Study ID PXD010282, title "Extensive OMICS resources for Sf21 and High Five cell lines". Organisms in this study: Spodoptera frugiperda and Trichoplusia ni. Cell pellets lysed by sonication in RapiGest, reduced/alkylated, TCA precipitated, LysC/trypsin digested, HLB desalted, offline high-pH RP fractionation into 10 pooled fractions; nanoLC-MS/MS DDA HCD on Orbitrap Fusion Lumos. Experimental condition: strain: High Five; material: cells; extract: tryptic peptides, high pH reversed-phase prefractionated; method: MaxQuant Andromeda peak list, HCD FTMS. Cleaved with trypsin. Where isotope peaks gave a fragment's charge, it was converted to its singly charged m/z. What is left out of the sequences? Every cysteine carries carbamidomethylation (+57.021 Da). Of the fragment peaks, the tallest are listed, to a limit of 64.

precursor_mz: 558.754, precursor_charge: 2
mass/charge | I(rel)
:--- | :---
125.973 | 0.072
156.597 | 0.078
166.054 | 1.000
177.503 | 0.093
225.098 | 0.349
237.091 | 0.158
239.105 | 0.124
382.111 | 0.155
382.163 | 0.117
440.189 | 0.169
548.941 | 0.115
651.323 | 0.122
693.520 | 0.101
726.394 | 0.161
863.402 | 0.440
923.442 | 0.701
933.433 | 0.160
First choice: SHSQPLETAM(ox)
Reliability: 0.90
Competing matches: none
Intensity explained: 55% | Cleavages seen: 4 of 9
Explained peaks: 166.054 = y1; 225.098 = b2; 237.091 = y2; 440.189 = b4; 863.402 = b8-NH3; 933.433 = b9-H2O